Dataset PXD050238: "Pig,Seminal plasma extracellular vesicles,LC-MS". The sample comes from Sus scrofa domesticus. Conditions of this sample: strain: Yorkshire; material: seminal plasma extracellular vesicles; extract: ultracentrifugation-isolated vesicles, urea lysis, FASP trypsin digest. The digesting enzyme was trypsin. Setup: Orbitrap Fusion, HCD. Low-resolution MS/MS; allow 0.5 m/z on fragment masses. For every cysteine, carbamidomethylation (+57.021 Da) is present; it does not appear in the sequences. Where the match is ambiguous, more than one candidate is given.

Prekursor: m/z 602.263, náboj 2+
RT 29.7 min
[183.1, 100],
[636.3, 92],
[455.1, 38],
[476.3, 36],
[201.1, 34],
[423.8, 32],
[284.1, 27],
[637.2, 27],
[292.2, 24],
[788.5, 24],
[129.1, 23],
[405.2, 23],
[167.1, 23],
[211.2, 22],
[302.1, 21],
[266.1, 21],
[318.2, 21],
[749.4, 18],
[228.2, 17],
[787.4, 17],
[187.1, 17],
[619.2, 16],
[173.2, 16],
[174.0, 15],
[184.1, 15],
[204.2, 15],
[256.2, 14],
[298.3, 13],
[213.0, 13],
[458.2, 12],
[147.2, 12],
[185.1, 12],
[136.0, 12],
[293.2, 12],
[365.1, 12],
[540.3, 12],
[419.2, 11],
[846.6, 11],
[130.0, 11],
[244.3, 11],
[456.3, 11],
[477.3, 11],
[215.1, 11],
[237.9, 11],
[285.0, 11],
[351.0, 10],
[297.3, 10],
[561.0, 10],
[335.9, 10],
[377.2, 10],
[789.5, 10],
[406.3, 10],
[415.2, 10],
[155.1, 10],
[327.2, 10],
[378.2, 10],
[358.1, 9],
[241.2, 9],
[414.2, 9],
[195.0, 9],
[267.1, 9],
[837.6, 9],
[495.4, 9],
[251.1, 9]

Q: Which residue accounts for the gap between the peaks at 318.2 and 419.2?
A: They sit 101.0 apart, and that matches threonine (T) (residue mass 101.0).

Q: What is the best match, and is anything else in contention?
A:
- (pyro)-QMDPICGTNGK (confidence 99%)

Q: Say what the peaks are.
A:
147.2,y1
187.1,y2-17
204.2,y2
215.1,a2
318.2,y3
358.1,b3
419.2,y4
423.8,y8^2
455.1,b4
456.3,b4 13C
476.3,y5
477.3,y5 13C
636.3,y6
637.2,y6 13C
749.4,y7
846.6,y8

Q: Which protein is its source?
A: Seminal plasma acrosin inhibitor A1 (P00999), residues 20 to 30.